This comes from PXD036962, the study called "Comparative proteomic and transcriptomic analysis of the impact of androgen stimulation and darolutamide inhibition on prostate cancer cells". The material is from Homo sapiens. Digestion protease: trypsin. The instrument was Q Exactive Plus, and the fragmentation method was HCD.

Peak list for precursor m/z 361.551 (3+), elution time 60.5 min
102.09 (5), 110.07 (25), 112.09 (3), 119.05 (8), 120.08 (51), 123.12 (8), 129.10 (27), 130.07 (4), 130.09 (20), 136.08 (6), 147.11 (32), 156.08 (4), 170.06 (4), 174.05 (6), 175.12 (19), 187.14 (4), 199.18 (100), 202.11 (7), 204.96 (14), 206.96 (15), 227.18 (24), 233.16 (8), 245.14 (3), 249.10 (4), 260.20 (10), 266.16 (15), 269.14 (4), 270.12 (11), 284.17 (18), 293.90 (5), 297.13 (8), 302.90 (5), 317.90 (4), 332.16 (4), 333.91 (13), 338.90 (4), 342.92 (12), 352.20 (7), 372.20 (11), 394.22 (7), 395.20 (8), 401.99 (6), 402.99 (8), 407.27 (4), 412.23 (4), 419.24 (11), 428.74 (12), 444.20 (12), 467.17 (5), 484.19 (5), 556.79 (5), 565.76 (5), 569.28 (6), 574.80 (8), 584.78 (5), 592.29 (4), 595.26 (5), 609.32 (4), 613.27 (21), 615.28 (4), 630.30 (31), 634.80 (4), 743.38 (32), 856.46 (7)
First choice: LLLIW[+31.9898]QHK
Confidence: very likely
Formula: C52H83N13O12
Explained intensity: 53%
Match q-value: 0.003
Marked peaks: 199.18 [a2]; 147.11 [y1]; 743.38 [y5]; 630.30 [y4]; 129.10 [y1-H2O]; 110.07 [imm(H)]; 227.18 [b2]; 613.27 [y4-NH3]; 130.09 [y1-NH3]; 284.17 [y2]; 266.16 [y2-H2O]; 428.74 [y6++]; 372.20 [y5++]; 395.20 [y3-NH3]; 856.46 [y6]; 394.22 [y3-H2O]; 484.19 [int. W[+31.9898]QH]; 332.16 [int. IW[+31.9898]]; 412.23 [y3]